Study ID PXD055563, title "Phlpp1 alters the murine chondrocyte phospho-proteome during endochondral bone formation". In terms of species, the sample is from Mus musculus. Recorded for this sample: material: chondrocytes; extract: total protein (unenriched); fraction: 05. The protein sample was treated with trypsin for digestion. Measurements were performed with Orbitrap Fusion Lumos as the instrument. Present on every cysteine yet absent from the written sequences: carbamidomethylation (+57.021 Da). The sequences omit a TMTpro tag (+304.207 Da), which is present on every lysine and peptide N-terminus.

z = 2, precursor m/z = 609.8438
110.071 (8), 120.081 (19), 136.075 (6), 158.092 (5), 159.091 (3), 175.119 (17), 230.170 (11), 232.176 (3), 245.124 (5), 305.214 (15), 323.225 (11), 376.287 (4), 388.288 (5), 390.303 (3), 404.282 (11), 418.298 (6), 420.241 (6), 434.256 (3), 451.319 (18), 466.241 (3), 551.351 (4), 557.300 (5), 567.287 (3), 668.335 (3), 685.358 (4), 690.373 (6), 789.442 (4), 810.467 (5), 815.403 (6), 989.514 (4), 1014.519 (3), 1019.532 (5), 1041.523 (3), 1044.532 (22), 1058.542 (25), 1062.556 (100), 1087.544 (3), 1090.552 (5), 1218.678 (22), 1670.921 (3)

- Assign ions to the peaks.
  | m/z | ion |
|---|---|
| 120.08 | imm(F) |
| 158.09 | y1-NH3 |
| 175.12 | y1 |
| 245.12 | y2-NH3 |
| 305.21 | tag ion |
| 376.29 | a1 |
| 404.28 | b1 |
| 466.24 | y4 |
| 551.35 | b2 |
| 567.29 | y5 |
| 668.34 | y6 |
| 810.47 | b5 |
| 815.40 | y7 |
| 1218.68 | precursor |

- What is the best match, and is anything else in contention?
  VFTTGFSR
How sure: 0.99
Runners-up: nothing close

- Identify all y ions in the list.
  y1, y4, y5, y6 and y7.